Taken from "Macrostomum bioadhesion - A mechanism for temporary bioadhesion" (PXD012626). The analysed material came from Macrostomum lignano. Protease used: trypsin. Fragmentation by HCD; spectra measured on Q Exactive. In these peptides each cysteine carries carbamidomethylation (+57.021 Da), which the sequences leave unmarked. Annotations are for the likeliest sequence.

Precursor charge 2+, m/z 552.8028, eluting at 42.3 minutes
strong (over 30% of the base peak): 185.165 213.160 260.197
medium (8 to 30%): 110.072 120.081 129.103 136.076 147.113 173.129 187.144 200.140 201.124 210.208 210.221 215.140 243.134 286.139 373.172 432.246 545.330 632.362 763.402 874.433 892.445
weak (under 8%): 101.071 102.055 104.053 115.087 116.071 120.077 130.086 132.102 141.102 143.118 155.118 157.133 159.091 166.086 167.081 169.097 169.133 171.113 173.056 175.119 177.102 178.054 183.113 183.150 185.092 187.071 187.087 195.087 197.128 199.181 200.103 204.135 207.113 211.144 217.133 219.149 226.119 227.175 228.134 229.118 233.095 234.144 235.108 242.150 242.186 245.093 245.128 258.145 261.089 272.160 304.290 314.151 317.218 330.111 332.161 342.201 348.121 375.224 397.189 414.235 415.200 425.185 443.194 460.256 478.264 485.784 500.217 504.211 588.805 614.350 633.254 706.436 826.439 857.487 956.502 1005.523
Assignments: imm E (102.055), imm M (104.053), y1-H2O (129.103), y1-NH3 (130.086), internal-LG-CO (143.118), y1 (147.113), internal-LG (171.113), internal-GD (173.056), internal-SL-CO (173.129), internal-SL-H2O (183.113), a2 (185.165), internal-SL (201.124), b2 (213.160), internal-LE-CO (215.140), internal-DL (229.118), internal-EM-CO (233.095), y2-H2O (242.186), internal-LE (243.134), internal-SLG (258.145), y2 (260.197), internal-EM (261.089), internal-LGD (286.139), internal-MSL-H2O (314.151), internal-EMS-H2O (330.111), internal-MSL (332.161), b3 (342.201), internal-EMS (348.121), internal-SLGD (373.172), y3 (375.224), y4-H2O (414.235), y4 (432.246), y5 (545.330), y6-H2O (614.350), y6 (632.362), y7 (763.402), y8-H2O (874.433), y8 (892.445), y9 (1005.523)
Best hit: VLEMSLGDLK (prob. 99%)
Backbone bonds with an ion: 9 of 9 | Order not shown by the fragments: none